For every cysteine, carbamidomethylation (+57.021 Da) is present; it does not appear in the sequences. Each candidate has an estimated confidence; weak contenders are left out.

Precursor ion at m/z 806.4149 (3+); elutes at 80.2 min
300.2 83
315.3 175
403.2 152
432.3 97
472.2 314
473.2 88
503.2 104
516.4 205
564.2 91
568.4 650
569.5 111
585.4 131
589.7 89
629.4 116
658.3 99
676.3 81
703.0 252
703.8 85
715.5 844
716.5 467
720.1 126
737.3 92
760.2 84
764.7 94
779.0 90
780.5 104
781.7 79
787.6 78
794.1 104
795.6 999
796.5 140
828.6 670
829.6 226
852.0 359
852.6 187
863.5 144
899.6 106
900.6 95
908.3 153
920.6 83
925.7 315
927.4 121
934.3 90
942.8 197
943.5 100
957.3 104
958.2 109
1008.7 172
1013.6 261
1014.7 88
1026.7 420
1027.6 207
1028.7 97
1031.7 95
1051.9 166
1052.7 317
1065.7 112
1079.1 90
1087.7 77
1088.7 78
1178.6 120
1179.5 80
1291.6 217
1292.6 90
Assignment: LEGFN(deam)GTDEDVLINALFPGVAPK [likely, 80%]; or something unlisted [unlikely, 20%]
Observed mass: 2416.223 Da
Annotated peaks: 300.2 -> b3, 315.3 -> y3, 564.2 -> y11^2, 568.4 -> y6, 569.5 -> y6 13C, 589.7 -> b11^2, 703.0 -> b13^2, 715.5 -> y7, 716.5 -> y7 13C, 760.2 -> b14^2, 795.6 -> b15^2, 828.6 -> y8, 829.6 -> y8 13C, 852.0 -> b16^2, 899.6 -> y9, 925.7 -> b17^2, 1013.6 -> y10, 1014.7 -> y10 13C, 1087.7 -> b21^2, 1178.6 -> b11, 1179.5 -> b11 13C, 1291.6 -> b12, 1292.6 -> b12 13C

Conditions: Source species: Cutibacterium granulosum DSM 20700. Enzyme used for proteolysis: trypsin. Note that the data were acquired on Orbitrap Fusion Lumos with CID fragmentation. The fragment scans are low resolution (about ±0.5 m/z).